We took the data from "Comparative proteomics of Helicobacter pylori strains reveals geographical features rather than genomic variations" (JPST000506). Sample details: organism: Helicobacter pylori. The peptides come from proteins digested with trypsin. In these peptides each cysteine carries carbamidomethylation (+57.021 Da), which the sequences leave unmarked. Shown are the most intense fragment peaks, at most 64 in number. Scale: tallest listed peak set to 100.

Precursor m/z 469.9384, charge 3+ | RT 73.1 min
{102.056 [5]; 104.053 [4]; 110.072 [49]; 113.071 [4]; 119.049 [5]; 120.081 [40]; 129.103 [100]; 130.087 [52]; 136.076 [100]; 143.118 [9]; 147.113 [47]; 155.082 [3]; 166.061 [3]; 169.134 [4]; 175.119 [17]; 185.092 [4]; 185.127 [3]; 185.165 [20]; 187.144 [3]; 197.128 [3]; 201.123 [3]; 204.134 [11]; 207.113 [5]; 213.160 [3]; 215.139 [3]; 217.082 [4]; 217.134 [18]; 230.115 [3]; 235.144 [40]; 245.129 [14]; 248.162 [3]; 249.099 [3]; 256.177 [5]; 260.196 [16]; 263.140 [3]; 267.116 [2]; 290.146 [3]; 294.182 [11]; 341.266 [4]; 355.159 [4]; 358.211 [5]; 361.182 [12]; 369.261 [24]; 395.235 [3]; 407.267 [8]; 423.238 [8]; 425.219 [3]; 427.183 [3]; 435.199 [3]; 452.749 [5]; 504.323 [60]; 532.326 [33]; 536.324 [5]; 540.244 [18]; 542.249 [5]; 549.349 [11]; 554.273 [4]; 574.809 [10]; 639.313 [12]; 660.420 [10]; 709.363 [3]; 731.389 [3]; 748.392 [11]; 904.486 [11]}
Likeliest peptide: RVIYKEDPFLK
How sure: secure, 99%
Mods: none | Formula: C67H106N16O17 | Theoretical neutral mass: 1406.7922 Da | Error: +0.8 ppm | Intensity explained: 68% | From protein: UDP-N-acetylmuramate--L-alanine ligase (murC, O25340) | Protein positions: 215-225 | Taxon: Helicobacter pylori | Order not shown by the fragments: R1-V2
Annotation:
m/z 147.113: y1+
m/z 260.196: y2+
m/z 407.267: y3+
m/z 204.134: y3++
m/z 504.323: y4+
m/z 748.392: y6+
m/z 256.177: b2+
m/z 369.261: b3+
m/z 532.326: b4+
m/z 660.420: b5+
m/z 395.235: b6++
m/z 904.486: b7+
m/z 452.749: b7++
m/z 574.809: b9++
m/z 129.103: y1-H2O+
m/z 130.087: y1-NH3+
m/z 120.081: b2-NH3++
m/z 341.266: a3+
m/z 185.165: internal VI-CO
m/z 213.160: internal VI
m/z 217.134: internal PF-CO
m/z 245.129: internal PF
m/z 358.211: internal PFL
m/z 102.056: immonium E
m/z 136.076: immonium Y